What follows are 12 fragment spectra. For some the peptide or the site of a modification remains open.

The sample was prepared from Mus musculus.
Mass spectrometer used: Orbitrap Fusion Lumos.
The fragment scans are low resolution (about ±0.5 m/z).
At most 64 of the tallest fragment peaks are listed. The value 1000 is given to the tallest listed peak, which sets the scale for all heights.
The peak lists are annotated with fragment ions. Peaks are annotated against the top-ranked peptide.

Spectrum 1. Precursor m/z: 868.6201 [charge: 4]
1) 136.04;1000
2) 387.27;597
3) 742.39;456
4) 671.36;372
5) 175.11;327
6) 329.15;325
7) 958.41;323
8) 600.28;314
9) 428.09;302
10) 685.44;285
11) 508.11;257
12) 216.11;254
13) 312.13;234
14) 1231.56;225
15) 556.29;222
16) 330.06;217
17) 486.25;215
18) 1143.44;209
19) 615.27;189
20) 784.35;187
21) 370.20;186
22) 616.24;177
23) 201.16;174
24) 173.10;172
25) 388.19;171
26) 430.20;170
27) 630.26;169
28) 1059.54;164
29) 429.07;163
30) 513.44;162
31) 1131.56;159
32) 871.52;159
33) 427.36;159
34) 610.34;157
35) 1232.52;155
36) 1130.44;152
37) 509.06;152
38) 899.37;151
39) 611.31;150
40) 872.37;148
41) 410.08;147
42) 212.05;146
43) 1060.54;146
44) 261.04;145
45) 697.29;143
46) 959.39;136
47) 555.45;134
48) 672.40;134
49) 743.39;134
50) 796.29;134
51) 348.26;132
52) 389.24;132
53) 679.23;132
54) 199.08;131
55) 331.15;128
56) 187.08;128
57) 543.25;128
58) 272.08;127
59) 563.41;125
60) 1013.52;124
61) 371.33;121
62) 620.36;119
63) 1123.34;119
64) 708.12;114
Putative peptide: none found

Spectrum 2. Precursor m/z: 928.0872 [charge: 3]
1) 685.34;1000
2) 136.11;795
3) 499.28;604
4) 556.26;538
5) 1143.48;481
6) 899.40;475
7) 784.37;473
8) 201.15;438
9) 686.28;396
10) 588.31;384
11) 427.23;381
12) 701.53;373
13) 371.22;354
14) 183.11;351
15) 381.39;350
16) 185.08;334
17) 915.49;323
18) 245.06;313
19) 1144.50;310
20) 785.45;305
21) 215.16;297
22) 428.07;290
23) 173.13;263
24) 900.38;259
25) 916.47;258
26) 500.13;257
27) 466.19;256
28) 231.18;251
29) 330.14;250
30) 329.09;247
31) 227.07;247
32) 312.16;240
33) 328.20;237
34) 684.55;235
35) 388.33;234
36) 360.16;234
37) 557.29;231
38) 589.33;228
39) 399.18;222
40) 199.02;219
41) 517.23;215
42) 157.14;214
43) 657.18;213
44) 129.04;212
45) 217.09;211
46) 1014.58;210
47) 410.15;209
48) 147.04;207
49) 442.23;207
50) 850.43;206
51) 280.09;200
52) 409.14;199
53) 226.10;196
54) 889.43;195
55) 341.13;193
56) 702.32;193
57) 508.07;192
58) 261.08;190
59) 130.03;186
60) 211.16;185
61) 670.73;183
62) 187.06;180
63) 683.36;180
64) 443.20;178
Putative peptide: no peptide assigned

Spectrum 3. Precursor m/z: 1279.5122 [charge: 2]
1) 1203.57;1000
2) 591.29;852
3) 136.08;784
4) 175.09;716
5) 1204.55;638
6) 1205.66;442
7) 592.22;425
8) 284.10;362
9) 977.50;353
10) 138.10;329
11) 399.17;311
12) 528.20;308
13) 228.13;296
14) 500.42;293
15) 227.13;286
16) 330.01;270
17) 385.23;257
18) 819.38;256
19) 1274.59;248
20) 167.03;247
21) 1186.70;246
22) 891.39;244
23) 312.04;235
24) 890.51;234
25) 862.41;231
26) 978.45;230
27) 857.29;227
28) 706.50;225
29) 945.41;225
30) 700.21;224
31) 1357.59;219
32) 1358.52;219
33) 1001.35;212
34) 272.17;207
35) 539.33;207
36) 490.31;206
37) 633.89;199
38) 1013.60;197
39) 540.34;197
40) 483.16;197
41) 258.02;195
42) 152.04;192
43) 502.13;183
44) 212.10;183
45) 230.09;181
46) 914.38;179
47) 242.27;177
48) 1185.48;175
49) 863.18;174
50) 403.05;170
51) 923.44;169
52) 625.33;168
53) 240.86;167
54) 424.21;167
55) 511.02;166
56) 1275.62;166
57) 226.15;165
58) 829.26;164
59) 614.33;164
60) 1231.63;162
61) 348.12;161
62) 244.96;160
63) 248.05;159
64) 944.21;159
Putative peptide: unknown

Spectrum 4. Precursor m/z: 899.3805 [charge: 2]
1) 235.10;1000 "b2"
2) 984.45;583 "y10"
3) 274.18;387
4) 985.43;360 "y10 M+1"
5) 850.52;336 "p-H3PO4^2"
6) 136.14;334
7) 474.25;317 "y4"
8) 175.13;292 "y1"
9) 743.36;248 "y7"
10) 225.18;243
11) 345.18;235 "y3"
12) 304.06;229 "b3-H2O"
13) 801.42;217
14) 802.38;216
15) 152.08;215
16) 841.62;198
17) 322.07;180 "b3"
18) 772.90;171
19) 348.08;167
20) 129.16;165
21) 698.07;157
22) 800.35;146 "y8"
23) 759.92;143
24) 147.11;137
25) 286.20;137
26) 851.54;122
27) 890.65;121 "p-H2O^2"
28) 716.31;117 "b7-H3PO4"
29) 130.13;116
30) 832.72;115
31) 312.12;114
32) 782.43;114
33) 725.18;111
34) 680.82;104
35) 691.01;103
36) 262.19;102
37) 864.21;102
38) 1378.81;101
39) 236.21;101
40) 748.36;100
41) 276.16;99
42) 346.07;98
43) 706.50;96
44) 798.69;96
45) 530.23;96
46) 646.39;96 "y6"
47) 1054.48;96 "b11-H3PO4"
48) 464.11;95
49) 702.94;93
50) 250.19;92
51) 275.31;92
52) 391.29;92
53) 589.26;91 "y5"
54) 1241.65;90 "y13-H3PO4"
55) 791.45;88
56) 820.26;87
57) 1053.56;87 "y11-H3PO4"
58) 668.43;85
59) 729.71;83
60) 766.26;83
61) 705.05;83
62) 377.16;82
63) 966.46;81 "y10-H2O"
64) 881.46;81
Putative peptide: HPSHSTS(+79.97)PSGPGDEVAR - 0.85; or HPSHS(+79.97)TSPSGPGDEVAR - 0.05
The peaks do not settle the modification site.
Modified residues: phosphorylation on S7 | Precursor mass error: -0.8 ppm | Intensity explained: 44%

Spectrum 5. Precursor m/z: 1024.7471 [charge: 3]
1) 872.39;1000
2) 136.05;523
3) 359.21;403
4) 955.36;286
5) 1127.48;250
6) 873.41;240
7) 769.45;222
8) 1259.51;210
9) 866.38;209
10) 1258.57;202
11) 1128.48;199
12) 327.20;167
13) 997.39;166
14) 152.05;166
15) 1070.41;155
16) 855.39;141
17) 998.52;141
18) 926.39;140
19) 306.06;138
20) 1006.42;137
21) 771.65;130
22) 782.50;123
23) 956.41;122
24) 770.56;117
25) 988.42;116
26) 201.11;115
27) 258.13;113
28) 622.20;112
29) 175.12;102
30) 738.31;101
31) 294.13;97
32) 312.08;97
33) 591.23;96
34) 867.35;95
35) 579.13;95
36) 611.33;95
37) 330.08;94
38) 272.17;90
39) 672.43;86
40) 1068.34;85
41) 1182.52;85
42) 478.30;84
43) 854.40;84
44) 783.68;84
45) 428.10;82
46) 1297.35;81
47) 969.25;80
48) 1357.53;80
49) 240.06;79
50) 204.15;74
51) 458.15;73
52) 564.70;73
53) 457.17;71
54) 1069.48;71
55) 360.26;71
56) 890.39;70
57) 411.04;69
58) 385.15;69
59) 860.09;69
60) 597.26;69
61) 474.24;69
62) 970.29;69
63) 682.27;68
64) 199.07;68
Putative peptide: not identified

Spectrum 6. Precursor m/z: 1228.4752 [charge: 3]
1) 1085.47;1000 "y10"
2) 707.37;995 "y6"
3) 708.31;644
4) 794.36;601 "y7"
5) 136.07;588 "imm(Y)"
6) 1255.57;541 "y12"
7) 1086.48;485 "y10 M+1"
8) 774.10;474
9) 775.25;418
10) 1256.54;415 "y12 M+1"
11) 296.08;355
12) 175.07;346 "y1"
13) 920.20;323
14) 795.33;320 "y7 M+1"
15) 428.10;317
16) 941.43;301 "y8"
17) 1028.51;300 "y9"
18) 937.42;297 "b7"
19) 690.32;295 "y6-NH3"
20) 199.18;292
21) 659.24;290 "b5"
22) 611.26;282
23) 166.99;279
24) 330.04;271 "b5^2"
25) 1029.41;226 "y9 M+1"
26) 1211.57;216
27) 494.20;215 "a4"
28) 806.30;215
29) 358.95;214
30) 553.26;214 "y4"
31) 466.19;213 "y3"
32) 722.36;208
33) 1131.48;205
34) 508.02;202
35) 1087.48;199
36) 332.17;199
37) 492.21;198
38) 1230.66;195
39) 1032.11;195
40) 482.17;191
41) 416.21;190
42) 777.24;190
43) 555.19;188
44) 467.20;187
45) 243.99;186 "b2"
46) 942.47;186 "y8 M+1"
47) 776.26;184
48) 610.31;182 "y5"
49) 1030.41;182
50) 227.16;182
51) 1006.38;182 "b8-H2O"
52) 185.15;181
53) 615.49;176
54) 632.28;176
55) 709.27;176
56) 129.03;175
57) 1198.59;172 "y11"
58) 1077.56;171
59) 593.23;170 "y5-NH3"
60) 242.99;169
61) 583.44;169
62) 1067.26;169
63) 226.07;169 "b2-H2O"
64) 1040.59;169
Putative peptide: NEDYHDYSSTDVS(+79.97)PEES(+79.97)PSEGLGSFSPGSYQR - 0.20; or NEDYHDYS(+79.97)STDVSPEES(+79.97)PSEGLGSFSPGSYQR - 0.20; or NEDYHDYSS(+79.97)TDVSPEES(+79.97)PSEGLGSFSPGSYQR - 0.15; or NEDYHDYS(+79.97)STDVS(+79.97)PEESPSEGLGSFSPGSYQR - 0.10
The peaks do not settle the modification site.

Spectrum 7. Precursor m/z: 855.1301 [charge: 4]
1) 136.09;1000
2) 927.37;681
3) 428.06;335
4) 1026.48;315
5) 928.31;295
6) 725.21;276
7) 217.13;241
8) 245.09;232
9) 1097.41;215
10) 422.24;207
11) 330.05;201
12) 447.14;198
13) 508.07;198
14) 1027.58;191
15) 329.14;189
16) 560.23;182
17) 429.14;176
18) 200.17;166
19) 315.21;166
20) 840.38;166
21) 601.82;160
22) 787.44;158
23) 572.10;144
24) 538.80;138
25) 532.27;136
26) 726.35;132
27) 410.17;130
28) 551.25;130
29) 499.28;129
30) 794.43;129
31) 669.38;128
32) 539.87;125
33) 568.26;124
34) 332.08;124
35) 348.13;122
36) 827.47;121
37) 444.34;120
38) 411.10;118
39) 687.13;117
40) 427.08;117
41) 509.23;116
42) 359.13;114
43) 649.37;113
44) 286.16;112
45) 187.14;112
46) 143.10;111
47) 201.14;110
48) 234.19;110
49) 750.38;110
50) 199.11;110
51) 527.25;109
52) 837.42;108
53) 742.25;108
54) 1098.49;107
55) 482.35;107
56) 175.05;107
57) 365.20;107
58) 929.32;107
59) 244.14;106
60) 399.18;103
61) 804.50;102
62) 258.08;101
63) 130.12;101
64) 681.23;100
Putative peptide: no peptide assigned

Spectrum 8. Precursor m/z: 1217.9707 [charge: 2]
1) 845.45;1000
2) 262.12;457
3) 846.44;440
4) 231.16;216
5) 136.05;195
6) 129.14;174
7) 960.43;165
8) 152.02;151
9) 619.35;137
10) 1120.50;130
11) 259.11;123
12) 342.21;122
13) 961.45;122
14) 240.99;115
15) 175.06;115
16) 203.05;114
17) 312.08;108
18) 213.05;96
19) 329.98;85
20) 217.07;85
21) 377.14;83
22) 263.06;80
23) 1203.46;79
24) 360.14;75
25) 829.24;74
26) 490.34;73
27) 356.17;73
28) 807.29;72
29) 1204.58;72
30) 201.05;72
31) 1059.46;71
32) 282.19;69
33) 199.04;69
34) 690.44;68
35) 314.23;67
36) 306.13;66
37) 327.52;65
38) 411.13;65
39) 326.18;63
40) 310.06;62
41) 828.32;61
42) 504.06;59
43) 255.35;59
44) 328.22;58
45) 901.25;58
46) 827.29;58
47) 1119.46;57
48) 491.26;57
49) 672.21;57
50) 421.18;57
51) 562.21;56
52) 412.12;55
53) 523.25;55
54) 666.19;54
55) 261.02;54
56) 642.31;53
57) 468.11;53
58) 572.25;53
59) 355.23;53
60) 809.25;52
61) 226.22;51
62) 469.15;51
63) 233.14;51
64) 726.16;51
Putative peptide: unassigned

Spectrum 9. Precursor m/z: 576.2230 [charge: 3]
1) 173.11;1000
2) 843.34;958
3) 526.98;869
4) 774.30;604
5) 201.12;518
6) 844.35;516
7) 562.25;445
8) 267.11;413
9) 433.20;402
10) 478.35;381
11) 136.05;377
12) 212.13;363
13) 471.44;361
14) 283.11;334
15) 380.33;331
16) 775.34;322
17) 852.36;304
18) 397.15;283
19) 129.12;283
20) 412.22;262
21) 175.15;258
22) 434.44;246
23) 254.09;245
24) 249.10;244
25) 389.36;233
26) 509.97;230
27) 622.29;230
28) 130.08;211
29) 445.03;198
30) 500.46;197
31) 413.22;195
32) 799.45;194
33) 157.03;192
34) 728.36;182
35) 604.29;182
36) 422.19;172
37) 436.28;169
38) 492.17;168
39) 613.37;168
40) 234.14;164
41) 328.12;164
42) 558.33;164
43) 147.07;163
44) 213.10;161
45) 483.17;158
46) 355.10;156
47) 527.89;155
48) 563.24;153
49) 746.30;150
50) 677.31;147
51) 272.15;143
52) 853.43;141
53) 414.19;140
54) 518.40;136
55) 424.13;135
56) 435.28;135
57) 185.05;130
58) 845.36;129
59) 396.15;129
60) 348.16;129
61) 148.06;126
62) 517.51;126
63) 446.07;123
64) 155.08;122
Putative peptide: not identified

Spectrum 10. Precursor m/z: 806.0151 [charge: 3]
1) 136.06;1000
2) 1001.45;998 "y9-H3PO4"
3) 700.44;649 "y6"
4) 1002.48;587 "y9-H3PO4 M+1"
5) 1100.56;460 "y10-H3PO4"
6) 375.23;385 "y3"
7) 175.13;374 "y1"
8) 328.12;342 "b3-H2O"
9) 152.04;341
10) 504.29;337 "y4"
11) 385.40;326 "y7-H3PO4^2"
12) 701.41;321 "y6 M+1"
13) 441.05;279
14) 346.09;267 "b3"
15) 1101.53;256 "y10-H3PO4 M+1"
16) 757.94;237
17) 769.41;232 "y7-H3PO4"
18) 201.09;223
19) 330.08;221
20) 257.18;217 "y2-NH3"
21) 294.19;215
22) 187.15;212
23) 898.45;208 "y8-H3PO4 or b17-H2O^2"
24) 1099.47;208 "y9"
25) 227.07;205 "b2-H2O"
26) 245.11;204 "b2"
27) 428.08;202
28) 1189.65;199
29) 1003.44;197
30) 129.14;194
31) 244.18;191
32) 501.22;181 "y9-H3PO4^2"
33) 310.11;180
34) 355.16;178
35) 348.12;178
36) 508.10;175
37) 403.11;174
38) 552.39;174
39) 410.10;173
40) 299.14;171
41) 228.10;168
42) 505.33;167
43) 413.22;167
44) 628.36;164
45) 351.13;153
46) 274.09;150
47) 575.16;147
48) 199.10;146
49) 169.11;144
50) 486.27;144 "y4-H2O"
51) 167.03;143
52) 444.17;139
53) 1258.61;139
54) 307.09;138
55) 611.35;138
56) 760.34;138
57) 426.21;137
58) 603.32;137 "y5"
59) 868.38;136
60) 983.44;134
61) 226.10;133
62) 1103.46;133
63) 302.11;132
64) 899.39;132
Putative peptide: EDTLSTGAEENAVCES(+79.97)PVETVR - 0.99
Modified residues: phosphorylation on S16 | Precursor mass error: +3.6 ppm | Intensity explained: 46%

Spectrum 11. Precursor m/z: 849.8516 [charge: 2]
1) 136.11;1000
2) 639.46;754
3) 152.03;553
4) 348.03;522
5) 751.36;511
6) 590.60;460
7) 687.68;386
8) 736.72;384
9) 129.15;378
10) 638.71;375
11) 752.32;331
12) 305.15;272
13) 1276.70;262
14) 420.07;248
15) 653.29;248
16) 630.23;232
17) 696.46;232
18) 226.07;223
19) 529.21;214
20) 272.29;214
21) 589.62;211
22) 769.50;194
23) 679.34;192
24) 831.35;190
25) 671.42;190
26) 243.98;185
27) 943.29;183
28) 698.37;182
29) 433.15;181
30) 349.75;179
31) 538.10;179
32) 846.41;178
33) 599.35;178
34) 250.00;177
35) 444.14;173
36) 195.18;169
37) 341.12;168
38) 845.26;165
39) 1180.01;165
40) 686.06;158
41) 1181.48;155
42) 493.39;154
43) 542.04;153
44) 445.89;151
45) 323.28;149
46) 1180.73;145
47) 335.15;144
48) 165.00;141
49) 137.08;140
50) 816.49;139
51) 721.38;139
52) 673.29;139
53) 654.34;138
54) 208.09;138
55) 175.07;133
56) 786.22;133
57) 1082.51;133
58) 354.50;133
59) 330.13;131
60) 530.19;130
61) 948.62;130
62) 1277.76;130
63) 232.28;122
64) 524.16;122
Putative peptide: unknown

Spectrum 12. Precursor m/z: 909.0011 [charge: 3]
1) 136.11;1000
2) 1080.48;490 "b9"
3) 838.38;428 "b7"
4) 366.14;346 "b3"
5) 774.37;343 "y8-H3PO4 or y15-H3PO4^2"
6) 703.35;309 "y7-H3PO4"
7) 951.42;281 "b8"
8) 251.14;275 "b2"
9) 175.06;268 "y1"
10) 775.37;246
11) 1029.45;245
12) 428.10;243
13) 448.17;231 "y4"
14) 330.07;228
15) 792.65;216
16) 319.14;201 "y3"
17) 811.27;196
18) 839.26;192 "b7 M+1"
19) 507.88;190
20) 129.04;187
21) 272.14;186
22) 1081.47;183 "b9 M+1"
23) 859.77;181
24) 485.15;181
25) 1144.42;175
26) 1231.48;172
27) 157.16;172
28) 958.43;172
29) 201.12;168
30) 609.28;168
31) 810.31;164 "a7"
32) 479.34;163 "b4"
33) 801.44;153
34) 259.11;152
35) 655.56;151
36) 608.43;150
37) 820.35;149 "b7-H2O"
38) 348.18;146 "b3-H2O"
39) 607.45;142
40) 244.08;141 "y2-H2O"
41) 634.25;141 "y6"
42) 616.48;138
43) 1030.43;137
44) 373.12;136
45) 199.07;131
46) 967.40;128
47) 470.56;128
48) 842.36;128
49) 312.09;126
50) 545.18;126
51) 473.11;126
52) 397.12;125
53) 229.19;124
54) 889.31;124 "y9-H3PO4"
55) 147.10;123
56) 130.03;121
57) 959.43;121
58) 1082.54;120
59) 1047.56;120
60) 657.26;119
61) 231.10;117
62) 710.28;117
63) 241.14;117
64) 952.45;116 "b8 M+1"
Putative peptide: IHDLEDDLEMS(+79.97)SDASDAS(+79.97)GEEGSR - 0.40; or IHDLEDDLEMSS(+79.97)DASDAS(+79.97)GEEGSR - 0.40; or IHDLEDDLEMSSDAS(+79.97)DAS(+79.97)GEEGSR - 0.10
The peaks do not settle the modification site.